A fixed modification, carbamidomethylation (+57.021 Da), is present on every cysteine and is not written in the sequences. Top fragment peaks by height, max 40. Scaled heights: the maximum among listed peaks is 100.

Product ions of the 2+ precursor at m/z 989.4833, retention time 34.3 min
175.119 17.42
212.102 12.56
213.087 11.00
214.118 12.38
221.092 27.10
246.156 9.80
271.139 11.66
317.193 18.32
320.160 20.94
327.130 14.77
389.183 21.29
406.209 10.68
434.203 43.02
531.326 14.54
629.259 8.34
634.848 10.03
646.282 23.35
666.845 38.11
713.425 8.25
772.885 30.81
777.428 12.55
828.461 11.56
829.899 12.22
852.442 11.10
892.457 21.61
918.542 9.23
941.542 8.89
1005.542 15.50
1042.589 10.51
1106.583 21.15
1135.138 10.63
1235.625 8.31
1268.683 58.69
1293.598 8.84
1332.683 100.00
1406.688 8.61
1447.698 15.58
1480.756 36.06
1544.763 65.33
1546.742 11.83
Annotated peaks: 175.119 [y1+], 212.102 [internal-NP], 213.087 [internal-PD], 214.118 [internal-VN], 221.092 [b2+], 246.156 [y2+], 271.139 [internal-GVN], 317.193 [y3+], 320.160 [b3+], 327.130 [internal-NPD], 406.209 [a4+], 434.203 [b4+], 531.326 [y5+], 629.259 [b6-NH3+], 634.848 [y12-CH4SO++], 646.282 [b6+], 666.845 [y12++], 713.425 [y7-CH4SO+], 772.885 [y14++], 777.428 [y7+], 828.461 [y8-CH4SO+], 829.899 [y15++], 892.457 [y8+], 941.542 [y9-CH4SO+], 1005.542 [y9+], 1042.589 [y10-CH4SO+], 1106.583 [y10+], 1235.625 [y11+], 1268.683 [y12-CH4SO+], 1332.683 [y12+], 1447.698 [y13+], 1480.756 [y14-CH4SO+], 1544.763 [y14+]
Peptide call: YGVNPDPETLDM(+15.99)VTLAAR, confident, 99%
Bonds covered: 14 of 17; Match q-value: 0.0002; Measured neutral mass: 1976.952 Da; Stretches of unproven order: Y1-G2, M12-V13, T14-L15

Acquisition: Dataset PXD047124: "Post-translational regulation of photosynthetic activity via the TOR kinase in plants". Sample source (organism): Nicotiana benthamiana. Conditions of this sample: material: leaf; treatment: biotin labelling; time: 30 min; extract: streptavidin enrichment of biotinylated proteins. Proteins were digested with trypsin. For these measurements the instrument was Q Exactive and fragmentation was done by HCD.